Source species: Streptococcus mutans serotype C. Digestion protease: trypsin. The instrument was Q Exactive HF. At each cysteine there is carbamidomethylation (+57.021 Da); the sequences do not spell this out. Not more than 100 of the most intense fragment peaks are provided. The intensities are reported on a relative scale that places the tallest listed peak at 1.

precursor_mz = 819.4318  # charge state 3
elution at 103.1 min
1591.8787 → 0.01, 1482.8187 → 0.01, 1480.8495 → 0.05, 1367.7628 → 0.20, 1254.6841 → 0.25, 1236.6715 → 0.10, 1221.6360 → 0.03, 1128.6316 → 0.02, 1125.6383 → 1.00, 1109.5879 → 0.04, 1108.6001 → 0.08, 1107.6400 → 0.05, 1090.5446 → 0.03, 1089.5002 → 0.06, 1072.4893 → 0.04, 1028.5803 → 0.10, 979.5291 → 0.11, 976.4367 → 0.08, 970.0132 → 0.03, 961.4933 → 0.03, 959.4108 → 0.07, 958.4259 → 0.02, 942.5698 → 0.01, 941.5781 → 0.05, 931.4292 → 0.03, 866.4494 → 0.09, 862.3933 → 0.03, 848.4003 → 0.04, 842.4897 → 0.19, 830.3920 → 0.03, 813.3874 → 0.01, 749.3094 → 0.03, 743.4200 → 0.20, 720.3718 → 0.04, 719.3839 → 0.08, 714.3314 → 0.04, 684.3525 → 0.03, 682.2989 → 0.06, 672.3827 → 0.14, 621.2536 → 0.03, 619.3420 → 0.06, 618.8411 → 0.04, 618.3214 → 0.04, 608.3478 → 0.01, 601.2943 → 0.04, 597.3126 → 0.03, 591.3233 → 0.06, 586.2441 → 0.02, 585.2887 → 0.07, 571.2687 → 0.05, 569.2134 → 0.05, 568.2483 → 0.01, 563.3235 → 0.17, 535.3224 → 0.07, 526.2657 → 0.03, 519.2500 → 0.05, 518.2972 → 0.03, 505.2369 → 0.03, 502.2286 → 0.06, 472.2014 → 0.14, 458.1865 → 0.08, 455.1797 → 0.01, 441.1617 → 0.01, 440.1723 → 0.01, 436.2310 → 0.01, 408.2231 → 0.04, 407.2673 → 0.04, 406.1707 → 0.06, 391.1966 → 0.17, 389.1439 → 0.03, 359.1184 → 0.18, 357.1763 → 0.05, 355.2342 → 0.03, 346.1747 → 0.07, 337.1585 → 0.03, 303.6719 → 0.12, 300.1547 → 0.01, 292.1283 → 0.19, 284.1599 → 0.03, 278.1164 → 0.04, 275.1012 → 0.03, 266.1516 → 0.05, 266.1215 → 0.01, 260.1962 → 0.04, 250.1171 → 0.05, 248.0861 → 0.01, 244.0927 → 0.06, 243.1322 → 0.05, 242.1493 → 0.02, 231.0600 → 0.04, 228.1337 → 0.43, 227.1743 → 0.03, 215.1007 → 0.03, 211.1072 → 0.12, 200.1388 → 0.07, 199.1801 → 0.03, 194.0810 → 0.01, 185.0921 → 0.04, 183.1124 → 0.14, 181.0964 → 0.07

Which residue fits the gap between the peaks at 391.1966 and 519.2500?
Observed difference: 128.0534. Matching residue: glutamine (Q). Residue mass: 128.0586.

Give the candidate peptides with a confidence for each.
LNYQVDDQLLEPSVVAHQFLK [near certain]

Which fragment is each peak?
1125.6383 -> y10 | 228.1337 -> b2 | 1254.6841 -> y11 | 743.4200 -> y6 | 1367.7628 -> y12 | 842.4897 -> y7 | 292.1283 -> int. YQ | 359.1184 -> int. DDQ | 391.1966 -> b3 | 563.3235 -> y10(2+) | 672.3827 -> y5 | 472.2014 -> int. DDQL | 211.1072 -> b2-NH3 | 1028.5803 -> y9 | 1236.6715 -> y11-H2O | 1108.6001 -> y10-NH3 | 976.4367 -> b8 | 458.1865 -> int. QVDD | 535.3224 -> y4 | 959.4108 -> b8-NH3 | 200.1388 -> a2 | 591.3233 -> int. PSVVAH | 244.0927 -> int. DQ | 406.1707 -> int. NYQ | 619.3420 -> y11-H2O(2+) iso1 | 502.2286 -> b4-NH3 | 357.1763 -> int. DQL | 1107.6400 -> y10-H2O | 519.2500 -> b4 | 243.1322 -> int. LE | 266.1516 -> int. PSV-H2O | 1480.8495 -> y13 | 618.3214 -> b5 | 185.0921 -> int. PS | 618.8411 -> y11-H2O(2+) | 1072.4893 -> b9-NH3 | 407.2673 -> y3 | 231.0600 -> int. DD | 260.1962 -> y2 | 601.2943 -> b5-NH3 | 518.2972 -> y4-NH3 | 355.2342 -> int. QLL | 961.4933 -> b17(2+) | 1090.5446 -> b19-NH3(2+) | 227.1743 -> int. LL | 199.1801 -> int. LL-CO | 505.2369 -> int. NYQV | 284.1599 -> int. PSV | 215.1007 -> int. VD | 337.1585 -> int. AHQ | 242.1493 -> int. QL | 958.4259 -> b8-H2O | 436.2310 -> int. VAHQ | 1591.8787 -> y14-NH3

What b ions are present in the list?
b2, b3, b4, b5, b8 and b17.